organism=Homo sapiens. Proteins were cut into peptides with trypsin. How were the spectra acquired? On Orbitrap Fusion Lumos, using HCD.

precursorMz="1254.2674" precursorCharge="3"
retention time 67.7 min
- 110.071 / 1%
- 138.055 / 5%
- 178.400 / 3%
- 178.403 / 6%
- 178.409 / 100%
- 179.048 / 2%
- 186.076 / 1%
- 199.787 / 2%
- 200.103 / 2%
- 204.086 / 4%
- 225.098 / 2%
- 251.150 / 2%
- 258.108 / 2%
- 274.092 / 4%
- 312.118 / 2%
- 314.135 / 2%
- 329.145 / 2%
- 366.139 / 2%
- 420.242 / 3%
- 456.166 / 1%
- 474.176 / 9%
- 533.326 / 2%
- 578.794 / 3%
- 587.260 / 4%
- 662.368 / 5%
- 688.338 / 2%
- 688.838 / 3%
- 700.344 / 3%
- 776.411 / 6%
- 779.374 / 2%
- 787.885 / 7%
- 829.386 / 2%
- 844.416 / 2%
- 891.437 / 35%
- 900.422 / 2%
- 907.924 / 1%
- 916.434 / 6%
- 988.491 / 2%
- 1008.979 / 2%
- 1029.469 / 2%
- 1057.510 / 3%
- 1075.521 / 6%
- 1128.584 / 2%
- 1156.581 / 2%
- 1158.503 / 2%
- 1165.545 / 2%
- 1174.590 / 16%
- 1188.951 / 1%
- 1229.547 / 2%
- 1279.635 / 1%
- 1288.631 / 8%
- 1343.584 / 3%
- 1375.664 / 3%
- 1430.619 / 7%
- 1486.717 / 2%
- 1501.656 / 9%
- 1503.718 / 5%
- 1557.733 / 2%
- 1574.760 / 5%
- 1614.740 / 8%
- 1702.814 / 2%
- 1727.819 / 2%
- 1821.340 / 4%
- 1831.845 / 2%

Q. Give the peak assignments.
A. y1 (179.048) | y4 (474.176) | y5 (587.260) | y6 (700.344) | y7 (829.386) | y8 (900.422) | y9 (1029.469) | y10 (1158.503) | y11 (1229.547) | y12 (1343.584) | y13 (1430.619) | y14 (1501.656) | y15 (1614.740) | y16 (1727.819) | b1 (420.242) | b2 (533.326) | b3 (662.368) | b4 (776.411) | b5 (891.437) | b6 (988.491) | b7 (1075.521) | b8 (1174.590) | b9 (1288.631) | b10 (1375.664) | b11 (1503.718) | b12 (1574.760) | b13 (1702.814) | b14 (1831.845) | y4-18 (456.166) | b7-18 (1057.510) | b8-18 (1156.581) | b12-17 (1557.733) | int QA (200.103) | int HS (225.098) | int LH (251.150) | int QE (258.108) | int AQE (329.145) | immonium H (110.071)

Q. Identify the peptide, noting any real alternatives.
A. {"(tmtpro)-DLENDPSVNSQAQETTIIASNAEEAEILHSAC(cam)": "99%"}

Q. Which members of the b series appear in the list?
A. b1, b2, b3, b4, b5, b6, b7, b8, b9, b10, b11, b12, b13 and b14.